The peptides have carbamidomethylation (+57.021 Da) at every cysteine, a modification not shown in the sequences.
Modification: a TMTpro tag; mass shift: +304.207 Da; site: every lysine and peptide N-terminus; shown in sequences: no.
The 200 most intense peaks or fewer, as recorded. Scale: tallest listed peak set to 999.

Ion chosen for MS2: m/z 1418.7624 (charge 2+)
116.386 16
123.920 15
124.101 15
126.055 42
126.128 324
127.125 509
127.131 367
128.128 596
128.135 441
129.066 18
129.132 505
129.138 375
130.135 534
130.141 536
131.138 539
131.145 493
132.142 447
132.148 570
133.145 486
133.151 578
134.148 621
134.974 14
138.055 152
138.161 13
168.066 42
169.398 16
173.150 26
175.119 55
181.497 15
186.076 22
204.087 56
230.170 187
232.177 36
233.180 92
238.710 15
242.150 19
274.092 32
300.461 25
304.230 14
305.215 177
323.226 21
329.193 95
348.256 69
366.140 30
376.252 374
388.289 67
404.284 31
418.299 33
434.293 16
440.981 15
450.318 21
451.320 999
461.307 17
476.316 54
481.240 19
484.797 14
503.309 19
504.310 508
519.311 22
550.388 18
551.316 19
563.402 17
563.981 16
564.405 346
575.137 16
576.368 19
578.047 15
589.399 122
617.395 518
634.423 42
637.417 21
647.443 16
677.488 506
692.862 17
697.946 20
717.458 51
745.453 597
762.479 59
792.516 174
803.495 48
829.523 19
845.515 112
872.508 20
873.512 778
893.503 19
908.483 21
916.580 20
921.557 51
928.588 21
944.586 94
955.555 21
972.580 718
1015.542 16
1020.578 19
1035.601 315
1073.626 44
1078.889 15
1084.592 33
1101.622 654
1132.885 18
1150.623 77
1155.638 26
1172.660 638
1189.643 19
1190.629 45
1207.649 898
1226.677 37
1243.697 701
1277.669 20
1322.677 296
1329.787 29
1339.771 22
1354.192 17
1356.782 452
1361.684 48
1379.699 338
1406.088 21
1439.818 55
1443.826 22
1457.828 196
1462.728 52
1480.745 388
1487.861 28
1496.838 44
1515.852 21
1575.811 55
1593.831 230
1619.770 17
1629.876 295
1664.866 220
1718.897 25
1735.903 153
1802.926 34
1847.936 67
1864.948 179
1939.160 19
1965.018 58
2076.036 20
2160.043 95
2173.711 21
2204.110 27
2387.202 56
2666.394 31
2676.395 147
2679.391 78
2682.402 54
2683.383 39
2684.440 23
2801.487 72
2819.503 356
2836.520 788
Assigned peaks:
y1 +K	451.320
y2 +L	564.405
y3 +L	677.488
y4 +D	792.516
y5 +E	921.557
y6 +N	1035.601
y7 +D	1150.623
y8 +G	1207.649
y9 +N[+0.9840]	1322.677
y10 +G	1379.699
y11 +T	1480.745
y12 +L	1593.831
y13 +A	1664.866
y14 +A	1735.903
y15 +E	1864.948
b1 +A	376.252
b2 +Q	504.310
b3 +L	617.395
b4 +Q	745.453
b5 +Q	873.512
b6 +V	972.580
b7 +E	1101.622
b8 +A	1172.660
b9 +A	1243.697
b10 +L	1356.782
b11 +T	1457.828
b13 +GN[+0.9840]	1629.876
b18	2160.043
y1-NH3	434.293
y8-H2O	1189.643
y8-NH3	1190.629
y10-H2O	1361.684
y11-H2O	1462.728
y12-H2O	1575.811
y15-NH3	1847.936
b6-NH3	955.555
b7-NH3	1084.592
b8-NH3	1155.638
b9-NH3	1226.677
b11-H2O	1439.818
b12-H2O	1496.838
a1	348.256
a2	476.316
a3	589.399
a4	717.458
a5	845.515
a6	944.586
a7	1073.626
parent	2836.520
internal-QL	242.150
cleaved tag	305.215
tag reporter	126.128
tag reporter	127.125
tag reporter	127.131
tag reporter	128.128
tag reporter	128.135
tag reporter	129.132
tag reporter	129.138
tag reporter	130.135
tag reporter	130.141
tag reporter	131.138
tag reporter	131.145
tag reporter	132.142
tag reporter	132.148
tag reporter	133.145
tag reporter	133.151
tag reporter	134.148
Hits:
#1 AQLQQVEAALTGN[+0.9840]GDNEDLLK: 0.99
Calculated monoisotopic mass: 2835.5111 Da; Explained intensity: 87%; Backbone bonds with an ion: 20 of 20; Observed mass: 2835.510 Da; Stretches of unproven order: none

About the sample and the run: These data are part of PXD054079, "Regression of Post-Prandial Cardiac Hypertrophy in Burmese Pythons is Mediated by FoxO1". Sample source (organism): Python bivittatus. Sample conditions: material: heart ventricle tissue; mixed: pooled feeding timepoints (TMT multiplex). Digestion: trypsin. Measurements were performed with Q Exactive HF-X as the instrument. Fragment m/z values are singly charged equivalents where a charge could be assigned, and as recorded otherwise.